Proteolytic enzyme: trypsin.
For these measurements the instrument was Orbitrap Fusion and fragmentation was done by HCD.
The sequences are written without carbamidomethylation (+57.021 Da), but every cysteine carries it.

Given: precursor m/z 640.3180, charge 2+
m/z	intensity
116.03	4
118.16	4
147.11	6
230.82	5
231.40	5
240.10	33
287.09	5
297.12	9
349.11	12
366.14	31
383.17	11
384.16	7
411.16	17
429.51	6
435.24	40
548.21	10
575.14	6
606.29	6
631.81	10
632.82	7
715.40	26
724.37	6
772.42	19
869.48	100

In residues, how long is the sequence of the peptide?
13 residues long.

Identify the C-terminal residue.
That is lysine (K).

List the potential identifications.
[Gln->pyro-Glu]-QQGNPGPEGSVVK (prob. 99%)

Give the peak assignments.
y9 at 869.48 | y9^2+ at 435.24 | b2 at 240.10 | y7 at 715.40 | y8 at 772.42 | b4 at 411.16 | a4 at 383.17 | precursor-NH3^2+ at 631.81 | b6-NH3 at 548.21 | b3 at 297.12 | y1 at 147.11

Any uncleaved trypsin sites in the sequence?
No missed sites.

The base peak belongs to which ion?
That peak, m/z 869.48, is y9: the last 9 residues (PGPEGSVVK), charge 1+.

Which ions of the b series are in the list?
b2, b3 and b4.

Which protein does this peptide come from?
Acyl-CoA dehydrogenase (acdA2, A0A0D8FYM8), residues 288 to 300.